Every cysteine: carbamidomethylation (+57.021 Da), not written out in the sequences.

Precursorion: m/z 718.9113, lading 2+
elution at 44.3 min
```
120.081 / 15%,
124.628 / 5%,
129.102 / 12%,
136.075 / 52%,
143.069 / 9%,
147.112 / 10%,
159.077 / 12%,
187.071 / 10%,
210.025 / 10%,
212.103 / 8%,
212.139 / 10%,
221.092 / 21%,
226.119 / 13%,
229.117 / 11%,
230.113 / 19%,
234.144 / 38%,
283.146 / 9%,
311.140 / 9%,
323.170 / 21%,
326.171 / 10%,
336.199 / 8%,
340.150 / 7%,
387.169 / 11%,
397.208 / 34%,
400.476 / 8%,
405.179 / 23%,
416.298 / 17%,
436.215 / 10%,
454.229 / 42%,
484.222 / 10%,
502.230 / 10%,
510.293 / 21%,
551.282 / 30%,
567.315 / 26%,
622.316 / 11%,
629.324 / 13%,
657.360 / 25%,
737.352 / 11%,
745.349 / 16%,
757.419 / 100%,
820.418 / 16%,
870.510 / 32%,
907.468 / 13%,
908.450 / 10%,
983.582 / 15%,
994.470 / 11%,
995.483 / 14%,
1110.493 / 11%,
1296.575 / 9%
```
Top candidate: (-17.03)-QITQLLPEDLRK 99%
Backbone bonds with an ion: 6 of 11
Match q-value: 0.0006
Protein match: 5'-deoxynucleotidase HDDC2 (HDDC2, Q7Z4H3)
Location: 108-119
Matched peaks: 129.102 (y1-18), 147.112 (y1), 326.171 (b3), 416.298 (y3), 436.215 (b4-18), 454.229 (b4), 567.315 (b5), 757.419 (y6), 870.510 (y7), 983.582 (y8)

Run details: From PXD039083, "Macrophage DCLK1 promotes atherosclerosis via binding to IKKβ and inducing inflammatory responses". Species: Homo sapiens. Experimental condition: strain: HEK293T; material: cell lysate immunoprecipitate; genotype: Flag-DCLK1 overexpression; extract: co-immunoprecipitation. enzyme=trypsin. Instrument and fragmentation method: Q Exactive Plus, HCD.